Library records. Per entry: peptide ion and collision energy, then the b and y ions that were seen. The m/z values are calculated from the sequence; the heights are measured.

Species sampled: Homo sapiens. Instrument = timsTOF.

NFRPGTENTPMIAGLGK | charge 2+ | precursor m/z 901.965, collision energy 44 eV
374.240	514	y4
418.220	632	b3
445.277	999	y5
786.454	162	y8
802.384	911	b7
1017.475	661	b9
1245.568	353	b11
1358.652	925	b12
1385.709	588	y14

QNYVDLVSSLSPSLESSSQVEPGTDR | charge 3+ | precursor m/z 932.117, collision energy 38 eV
290.146	988	y2
406.172	615	b3
505.241	955	b4
545.268	779	y5
620.267	900	b5
646.292	999	y12++
674.310	922	y6
733.352	724	b6
773.379	494	y7
794.876	812	y15++
832.420	724	b7
838.392	373	y16++
894.934	99	y17++
901.437	615	y8
919.452	395	b8
938.450	670	y18++
988.469	988	y9
1006.484	329	b9
1075.501	340	y10
1162.533	538	y11
1206.600	911	b11
1291.576	417	y12

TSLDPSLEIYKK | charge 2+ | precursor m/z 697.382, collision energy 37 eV
302.171	528	b3
417.198	726	b4
438.271	842	y3
551.355	503	y4
680.398	454	y5
793.482	363	y6
880.514	512	y7
977.567	999	y8
1092.594	388	y9
1119.557	578	b10
1205.678	231	y10

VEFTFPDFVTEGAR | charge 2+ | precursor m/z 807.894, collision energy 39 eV
376.187	610	b3
432.220	347	y4
477.234	203	b4
533.268	371	y5
624.303	497	b5
632.336	885	y6
779.405	191	y7
894.432	425	y8
991.484	999	y9
1138.553	311	y10
1239.600	245	y11

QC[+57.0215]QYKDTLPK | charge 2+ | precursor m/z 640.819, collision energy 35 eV
244.166	608	y2
289.096	556	b2
357.250	782	y3
417.155	669	b3
458.297	304	y4
573.324	513	y5
580.218	608	b4
701.419	817	y6
708.313	573	b5
823.340	495	b6
864.483	999	y7
924.388	513	b7
992.541	495	y8
1037.472	96	b8

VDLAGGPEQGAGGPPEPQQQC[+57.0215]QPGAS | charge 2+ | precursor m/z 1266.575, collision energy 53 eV
331.161	999	y4
619.250	635	y6
739.362	552	b8
875.368	437	y8
1052.501	479	b12
1100.479	364	y10
1109.522	541	b13
1432.670	999	b16
1537.670	468	y15